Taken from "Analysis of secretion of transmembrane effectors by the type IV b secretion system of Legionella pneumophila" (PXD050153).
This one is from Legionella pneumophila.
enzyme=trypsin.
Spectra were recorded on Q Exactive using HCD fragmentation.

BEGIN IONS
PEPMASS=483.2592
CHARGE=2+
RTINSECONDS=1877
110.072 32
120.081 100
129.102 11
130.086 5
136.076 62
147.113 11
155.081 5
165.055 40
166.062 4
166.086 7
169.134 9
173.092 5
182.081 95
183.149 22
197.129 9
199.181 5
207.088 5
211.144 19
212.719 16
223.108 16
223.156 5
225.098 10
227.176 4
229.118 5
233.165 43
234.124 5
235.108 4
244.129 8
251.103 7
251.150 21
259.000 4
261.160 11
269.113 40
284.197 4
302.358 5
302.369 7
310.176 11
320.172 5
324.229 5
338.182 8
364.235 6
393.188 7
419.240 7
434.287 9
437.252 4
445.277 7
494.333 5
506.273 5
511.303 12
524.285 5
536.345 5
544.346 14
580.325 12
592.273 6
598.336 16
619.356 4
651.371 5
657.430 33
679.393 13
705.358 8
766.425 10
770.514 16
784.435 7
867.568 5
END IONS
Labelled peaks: y1 = 182.081 | y2 = 269.113 | y5 = 592.273 | y6 = 705.358 | b2 = 261.160 | b4 = 511.303 | b5 = 598.336 | b7 = 784.435 | y2-18 = 251.103 | b5-18 = 580.325 | b6-18 = 679.393 | b7-18 = 766.425 | a2 = 233.165 | int(LI-28) = 199.181 | int(HS-18) = 207.088 | int(IH-28) = 223.156 | int(HS) = 225.098 | int(LI) = 227.176 | int(IH) = 251.150 | int(IHS-18) = 320.172 | int(IHS) = 338.182 | int(LIH) = 364.235 | int(IHSV) = 437.252 | Imm-H = 110.072 | Imm-F = 120.081 | Imm-Y = 136.076
Candidate: FLIHSVSY (prob. 0.99)
Modifications: none; Chemical formula: C47H68N10O12; Calculated mass: 964.5018 Da; Precursor error: +2.1 ppm; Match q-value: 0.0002; Precursor neutral mass: 964.504 Da; Residues the ladder does not order: F1-L2